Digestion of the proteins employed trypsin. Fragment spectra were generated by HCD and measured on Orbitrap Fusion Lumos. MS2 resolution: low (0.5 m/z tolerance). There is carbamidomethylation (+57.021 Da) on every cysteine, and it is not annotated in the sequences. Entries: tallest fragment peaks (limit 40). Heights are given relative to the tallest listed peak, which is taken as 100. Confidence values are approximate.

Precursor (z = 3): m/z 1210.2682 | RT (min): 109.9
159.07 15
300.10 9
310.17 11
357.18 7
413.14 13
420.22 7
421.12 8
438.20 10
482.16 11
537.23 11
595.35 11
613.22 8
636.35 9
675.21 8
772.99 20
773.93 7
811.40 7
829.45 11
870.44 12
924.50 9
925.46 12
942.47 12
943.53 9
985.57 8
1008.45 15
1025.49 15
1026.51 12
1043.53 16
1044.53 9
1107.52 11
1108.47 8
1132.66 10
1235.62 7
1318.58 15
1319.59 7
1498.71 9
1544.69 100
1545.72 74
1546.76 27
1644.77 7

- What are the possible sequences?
  LGELTVTDITPDSVGLSWTVPEGEFDSFVVQYK - 0.99

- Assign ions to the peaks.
  m/z 159.07: imm W
m/z 300.10: b3
m/z 310.17: y2
m/z 413.14: b4
m/z 420.22: y3-H2O
m/z 421.12: y3-NH3
m/z 438.20: y3
m/z 537.23: y4
m/z 595.35: b6-H2O
m/z 613.22: b6
m/z 636.35: y5
m/z 772.99: y13 2+
m/z 811.40: b8-H2O
m/z 829.45: b8
m/z 870.44: y7
m/z 924.50: b9-H2O
m/z 925.46: b9-NH3
m/z 942.47: b9
m/z 943.53: b9 isotope
m/z 985.57: y8
m/z 1025.49: b10-H2O
m/z 1026.51: b10-H2O isotope
m/z 1043.53: b10
m/z 1044.53: b10 isotope
m/z 1132.66: y9
m/z 1318.58: y11
m/z 1319.59: y11 isotope
m/z 1498.71: b15
m/z 1544.69: y13
m/z 1545.72: y13 isotope

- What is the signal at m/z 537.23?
  m/z 537.23 is assigned as y4, that is, the last 4 residues (VQYK), charge 1+.

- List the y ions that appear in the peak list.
  y2, y3, y4, y5, y7, y8, y9, y11 and y13.

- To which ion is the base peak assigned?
  At m/z 1544.69: y13, corresponding to the last 13 residues (PEGEFDSFVVQYK), charge 1+.

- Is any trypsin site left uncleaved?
  None present.